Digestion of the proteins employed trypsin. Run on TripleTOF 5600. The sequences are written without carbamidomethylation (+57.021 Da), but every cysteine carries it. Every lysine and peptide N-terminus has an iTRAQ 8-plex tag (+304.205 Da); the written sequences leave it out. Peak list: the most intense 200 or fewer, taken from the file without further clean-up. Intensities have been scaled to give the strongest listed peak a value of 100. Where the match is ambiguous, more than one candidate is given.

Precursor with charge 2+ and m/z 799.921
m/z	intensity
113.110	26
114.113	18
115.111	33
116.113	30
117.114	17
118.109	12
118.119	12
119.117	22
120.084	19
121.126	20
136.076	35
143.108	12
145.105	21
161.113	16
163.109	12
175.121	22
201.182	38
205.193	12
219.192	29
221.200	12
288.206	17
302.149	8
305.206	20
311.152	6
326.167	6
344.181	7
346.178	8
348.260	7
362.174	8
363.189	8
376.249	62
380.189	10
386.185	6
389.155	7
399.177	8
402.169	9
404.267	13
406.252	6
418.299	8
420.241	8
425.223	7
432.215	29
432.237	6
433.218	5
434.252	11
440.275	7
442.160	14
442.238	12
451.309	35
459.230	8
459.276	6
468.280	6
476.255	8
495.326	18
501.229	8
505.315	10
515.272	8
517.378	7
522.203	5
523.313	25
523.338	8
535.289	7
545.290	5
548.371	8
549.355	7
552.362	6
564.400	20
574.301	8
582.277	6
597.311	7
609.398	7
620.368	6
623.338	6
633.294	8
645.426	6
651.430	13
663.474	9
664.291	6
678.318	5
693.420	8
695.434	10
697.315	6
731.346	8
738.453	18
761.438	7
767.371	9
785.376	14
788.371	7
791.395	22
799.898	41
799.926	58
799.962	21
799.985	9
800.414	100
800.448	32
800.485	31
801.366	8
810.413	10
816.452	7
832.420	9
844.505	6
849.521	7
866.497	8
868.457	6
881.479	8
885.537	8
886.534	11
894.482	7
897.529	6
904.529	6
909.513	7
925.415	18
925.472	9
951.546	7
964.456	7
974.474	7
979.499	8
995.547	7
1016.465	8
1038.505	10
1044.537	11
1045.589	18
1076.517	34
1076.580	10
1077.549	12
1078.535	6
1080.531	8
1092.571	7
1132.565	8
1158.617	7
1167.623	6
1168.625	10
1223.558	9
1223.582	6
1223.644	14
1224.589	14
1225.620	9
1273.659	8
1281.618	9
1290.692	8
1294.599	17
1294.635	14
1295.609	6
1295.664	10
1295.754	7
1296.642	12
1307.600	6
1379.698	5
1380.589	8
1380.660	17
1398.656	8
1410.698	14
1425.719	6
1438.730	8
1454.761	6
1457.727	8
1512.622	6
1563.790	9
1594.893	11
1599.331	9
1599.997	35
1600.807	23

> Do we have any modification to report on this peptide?
None.

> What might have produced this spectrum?
AFPFTIADQER (confidence 0.99)

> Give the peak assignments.
376.25 b1 | 799.93 precursor(2+) | 1076.52 y9 | 115.11 reporter ion | 116.11 reporter ion | 432.22 y3 | 113.11 reporter ion | 523.31 b2 | 119.12 reporter ion | 175.12 y1 | 114.11 reporter ion | 495.33 a2 | 117.11 reporter ion | 118.11 reporter ion | 118.12 reporter ion | 505.32 b2-H2O | 832.42 y7 | 979.50 y8 | 348.26 a1 | 1167.62 b8 | 620.37 b3 | 1223.58 y10 | 433.22 y3+i

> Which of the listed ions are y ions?
y1, y3, y7, y8, y9 and y10.

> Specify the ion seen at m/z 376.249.
The m/z 376.249 peak is b1, meaning the first residue (A), charge 1+.